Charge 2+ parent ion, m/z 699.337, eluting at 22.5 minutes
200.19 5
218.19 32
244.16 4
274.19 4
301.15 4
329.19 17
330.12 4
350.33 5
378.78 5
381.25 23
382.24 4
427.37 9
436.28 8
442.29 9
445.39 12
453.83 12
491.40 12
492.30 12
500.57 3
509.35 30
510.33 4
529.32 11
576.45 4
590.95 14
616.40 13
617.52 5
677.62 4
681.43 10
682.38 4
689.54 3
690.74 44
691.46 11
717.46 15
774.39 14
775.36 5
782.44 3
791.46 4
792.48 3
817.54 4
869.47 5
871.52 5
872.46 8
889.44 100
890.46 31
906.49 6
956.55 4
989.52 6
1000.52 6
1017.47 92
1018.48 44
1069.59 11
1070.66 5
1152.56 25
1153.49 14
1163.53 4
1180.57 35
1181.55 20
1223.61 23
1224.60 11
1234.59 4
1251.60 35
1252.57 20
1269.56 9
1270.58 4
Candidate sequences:
1) RGDISSTGDQYAK 0.99
PTMs: none
Monoisotopic mass: 1396.6583 Da
Intensity explained: 84%
Bond coverage: 10 of 12
Precursor neutral mass: 1396.659 Da
Order taken from the database: R1-D3
Fragment assignments:
200.19 5 y2-H2O+
218.19 32 y2+
244.16 4 ?
274.19 4 ?
301.15 4 a3+
329.19 17 b3+
330.12 4 ?
350.33 5 ?
378.78 5 ?
381.25 23 y3+
382.24 4 y3+ 13C
427.37 9 ?
436.28 8 ?
442.29 9 b4+
445.39 12 b9++
453.83 12 ?
491.40 12 ?
492.30 12 y4-NH3+
500.57 3 ?
509.35 30 y4+
510.33 4 y4+ 13C
529.32 11 b5+
576.45 4 ?
590.95 14 b11++
616.40 13 b6+
617.52 5 b6+ 13C
677.62 4 ?
681.43 10 y6+
682.38 4 y6+ 13C
689.54 3 ?
690.74 44 parent-H2O++
691.46 11 ?
717.46 15 b7+
774.39 14 b8+
775.36 5 b8+ 13C
782.44 3 y7+
791.46 4 ?
792.48 3 ?
817.54 4 ?
869.47 5 y8+
871.52 5 b9-H2O+
872.46 8 b9-NH3+
889.44 100 b9+
890.46 31 b9+ 13C
906.49 6 ?
956.55 4 y9+
989.52 6 a10+
1000.52 6 b10-NH3+
1017.47 92 b10+
1018.48 44 b10+ 13C
1069.59 11 y10+
1070.66 5 y10+ 13C
1152.56 25 a11+
1153.49 14 ?
1163.53 4 b11-NH3+
1180.57 35 b11+
1181.55 20 b11+ 13C
1223.61 23 y12-H2O+ or a12+
1224.60 11 ?
1234.59 4 b12-NH3+
1251.60 35 b12+
1252.57 20 b12+ 13C
1269.56 9 ?
1270.58 4 ?

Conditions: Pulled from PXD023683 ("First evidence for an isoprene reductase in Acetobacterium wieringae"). Sample conditions: organism: enrichment culture (Acetobacterium wieringae and Comamonas sp.); material: cells; medium: H2/bicarbonate minimal medium; treatment: no isoprene; time: 10 days. Proteins were proteolysed with trypsin. Spectra from Orbitrap Fusion Lumos, fragmentation method HCD. Fragments were measured at unit resolution, so match them within 0.5 m/z.